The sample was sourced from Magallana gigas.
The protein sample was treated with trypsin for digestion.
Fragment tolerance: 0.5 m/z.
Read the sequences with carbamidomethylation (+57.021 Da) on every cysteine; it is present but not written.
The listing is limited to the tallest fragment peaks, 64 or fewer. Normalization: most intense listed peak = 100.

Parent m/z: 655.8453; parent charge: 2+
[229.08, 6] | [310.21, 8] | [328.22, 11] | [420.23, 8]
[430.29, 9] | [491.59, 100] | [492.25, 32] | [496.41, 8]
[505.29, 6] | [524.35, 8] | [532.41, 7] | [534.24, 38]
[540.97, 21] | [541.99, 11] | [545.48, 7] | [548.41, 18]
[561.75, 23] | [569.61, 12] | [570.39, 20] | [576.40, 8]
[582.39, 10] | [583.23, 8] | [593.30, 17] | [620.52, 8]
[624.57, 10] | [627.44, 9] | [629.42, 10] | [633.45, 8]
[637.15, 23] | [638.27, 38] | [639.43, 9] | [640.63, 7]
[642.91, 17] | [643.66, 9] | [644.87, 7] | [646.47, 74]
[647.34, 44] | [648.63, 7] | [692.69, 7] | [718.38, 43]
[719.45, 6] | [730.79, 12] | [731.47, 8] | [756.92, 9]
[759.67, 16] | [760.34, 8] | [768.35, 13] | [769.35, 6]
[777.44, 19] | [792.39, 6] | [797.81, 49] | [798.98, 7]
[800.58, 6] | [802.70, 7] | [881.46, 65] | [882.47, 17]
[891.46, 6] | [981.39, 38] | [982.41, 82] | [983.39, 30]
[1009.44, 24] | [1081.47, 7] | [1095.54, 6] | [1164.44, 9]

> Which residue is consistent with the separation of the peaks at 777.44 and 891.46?
The observed gap, 114.02, agrees with the residue mass of asparagine (N), 114.04.

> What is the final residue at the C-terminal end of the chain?
Lysine [K].

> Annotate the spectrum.
420.23 → y3
534.24 → y4
718.38 → y6
881.46 → y7
1009.44 → y8
505.29 → y8++
561.75 → y9++
430.29 → b4
593.30 → b5
777.44 → b7
891.46 → b8
1164.44 → b10
576.40 → b5-NH3
760.34 → b7-NH3
719.45 → y6 iso1
882.47 → y7 iso1

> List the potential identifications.
1) TSLQYAINCLK (confidence 99%)

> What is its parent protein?
SAM domain-containing protein (A0A8W8N424), residues 1038 to 1048 (other genes whose proteins hold it: 3).